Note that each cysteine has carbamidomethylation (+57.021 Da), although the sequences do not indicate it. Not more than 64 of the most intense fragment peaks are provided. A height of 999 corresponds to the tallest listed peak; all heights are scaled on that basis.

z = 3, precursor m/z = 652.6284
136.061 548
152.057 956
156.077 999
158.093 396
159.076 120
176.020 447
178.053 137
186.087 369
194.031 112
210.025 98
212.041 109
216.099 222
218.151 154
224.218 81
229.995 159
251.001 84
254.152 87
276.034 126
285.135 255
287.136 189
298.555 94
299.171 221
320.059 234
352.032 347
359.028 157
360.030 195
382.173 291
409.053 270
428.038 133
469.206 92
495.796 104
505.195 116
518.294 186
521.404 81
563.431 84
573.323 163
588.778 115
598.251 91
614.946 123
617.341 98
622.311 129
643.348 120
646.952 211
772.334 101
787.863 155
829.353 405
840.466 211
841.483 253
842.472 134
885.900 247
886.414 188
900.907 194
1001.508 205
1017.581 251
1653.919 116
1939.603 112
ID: NAINKRTDQSDDESPEH
Assignment confidence: 99%
Alternatives: nothing close
Modifications: none | Molecular formula: C77H122N26O34 | Theoretical neutral mass: 1954.8617 Da | Share of listed intensity explained: 33% | Bonds covered: 8 of 16 | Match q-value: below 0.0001 | Protein's organism: Staphylococcus aureus | Precursor neutral mass: 1954.863 Da | Stretches of unproven order: N1-A2, K5-D11, P15-E16
What each peak is: {"156.077": "y1", "158.093": "a2", "186.087": "b2", "299.171": "b3", "382.173": "y3", "469.206": "y4", "598.251": "y5", "622.311": "b11++", "646.952": "p-NH3+++", "772.334": "y13++", "787.863": "b14++", "829.353": "y14++", "885.900": "y15++", "900.907": "b16++"}

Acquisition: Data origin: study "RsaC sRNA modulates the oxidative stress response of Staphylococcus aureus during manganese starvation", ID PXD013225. The sample material stems from Staphylococcus aureus. The study examines how the atypical small RNA RsaC of Staphylococcus aureus controls the oxidative stress response, manganese import and nutritional immunity. Label-free proteomics compared cytoplasmic proteins of tested strains grown for 6 h in BHI or in manganese-depleted (chelex-treated) BHI with or without added MnCl2. Conditions of this sample: material: cytoplasmic proteins; method: label-free nanoLC-MS/MS. Enzymatic digestion was performed using trypsin.